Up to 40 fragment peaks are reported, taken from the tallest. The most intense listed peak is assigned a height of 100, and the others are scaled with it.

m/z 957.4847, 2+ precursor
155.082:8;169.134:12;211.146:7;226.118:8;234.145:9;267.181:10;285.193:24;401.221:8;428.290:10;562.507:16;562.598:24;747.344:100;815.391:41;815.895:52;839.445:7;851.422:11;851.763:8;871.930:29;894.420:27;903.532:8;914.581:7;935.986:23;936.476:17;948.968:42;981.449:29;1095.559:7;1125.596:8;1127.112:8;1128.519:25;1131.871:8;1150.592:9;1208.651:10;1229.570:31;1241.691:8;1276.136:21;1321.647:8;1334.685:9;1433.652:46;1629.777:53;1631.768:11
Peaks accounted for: 747.344 is y6 | 1629.777 is y14 | 815.895 is y14^2 M+1 | 1433.652 is y12 | 948.968 is p-17^2 | 815.391 is y14^2 | 1229.570 is y10 | 981.449 is y8 | 871.930 is y15^2 | 894.420 is y7 | 1128.519 is y9 | 285.193 is b2 | 267.181 is b2-18 | 234.145 is y2 | 1150.592 is b10-17 | 401.221 is internal PVGF | 211.146 is internal LP
Peptide candidates:
1. [Carbamyl]-KLPVGFTFSFPC[Carbamidomethyl]QQSK - 99%
Mods: carbamylation on the N-terminus and carbamidomethylation on C12
Chemical formula: C88H132N22O24S
Theoretical neutral mass: 1912.9506 Da
Precursor error: +2.2 ppm
Bonds covered: 9 of 15
From protein: Hexokinase-1 (HK1, P19367)
Location: 147-162
Measured neutral mass: 1912.955 Da
Order not shown by the fragments: P3-V4, G5-F6, P11-Q14, S15-K16

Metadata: Biological source: Homo sapiens. Experimental condition: strain: NB4; material: cells; medium: RPMI-1640; method: label-free nanoLC-MS/MS, Q Exactive, Top10 HCD. Digestion: trypsin. The method of fragmentation was HCD.